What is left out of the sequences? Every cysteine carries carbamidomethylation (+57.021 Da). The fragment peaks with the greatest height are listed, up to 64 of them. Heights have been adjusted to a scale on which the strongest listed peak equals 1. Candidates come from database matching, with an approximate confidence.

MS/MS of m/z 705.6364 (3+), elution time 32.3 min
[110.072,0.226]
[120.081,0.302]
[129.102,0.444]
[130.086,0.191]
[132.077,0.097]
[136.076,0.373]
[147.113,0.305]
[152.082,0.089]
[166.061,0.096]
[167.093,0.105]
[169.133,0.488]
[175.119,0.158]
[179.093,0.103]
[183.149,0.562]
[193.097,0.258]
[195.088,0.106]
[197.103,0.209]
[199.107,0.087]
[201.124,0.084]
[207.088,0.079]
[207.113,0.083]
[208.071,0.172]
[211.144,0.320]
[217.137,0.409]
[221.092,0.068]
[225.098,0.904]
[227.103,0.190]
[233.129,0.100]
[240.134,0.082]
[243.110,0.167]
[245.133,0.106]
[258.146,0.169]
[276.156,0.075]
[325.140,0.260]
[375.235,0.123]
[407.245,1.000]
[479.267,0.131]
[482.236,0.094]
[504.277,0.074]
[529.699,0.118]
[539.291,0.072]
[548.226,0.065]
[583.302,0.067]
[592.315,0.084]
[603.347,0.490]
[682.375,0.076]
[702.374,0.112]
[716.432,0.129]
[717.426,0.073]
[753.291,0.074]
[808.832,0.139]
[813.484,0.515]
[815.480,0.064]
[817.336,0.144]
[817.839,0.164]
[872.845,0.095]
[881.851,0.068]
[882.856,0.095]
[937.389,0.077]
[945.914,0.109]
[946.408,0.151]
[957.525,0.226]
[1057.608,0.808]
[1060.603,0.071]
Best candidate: SHKEPYYDYAGAFQCLK, carrying a calcium ion in place of two protons (+37.947 Da) at an undetermined site (about even)
Interpreted peaks: 110.072: imm(H) | 120.081: imm(F) | 129.102: y1-H2O | 130.086: y1-NH3 | 136.076: imm(Y) | 147.113: y1 | 197.103: a2 | 207.088: b2-H2O | 225.098: b2 | 482.236: b4 | 529.699: b8^2 | 808.832: y13-NH3^2 | 817.336: y13^2 | 817.839: y13^2+i | 872.845: y14-H2O^2 | 881.851: y14^2 | 937.389: y15-NH3^2 | 945.914: y15^2 | 946.408: y15^2+i

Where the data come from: Sample: Salmo salar. Conditions of this sample: material: blood serum. Digest: trypsin. Data were collected with HCD fragmentation on Q Exactive.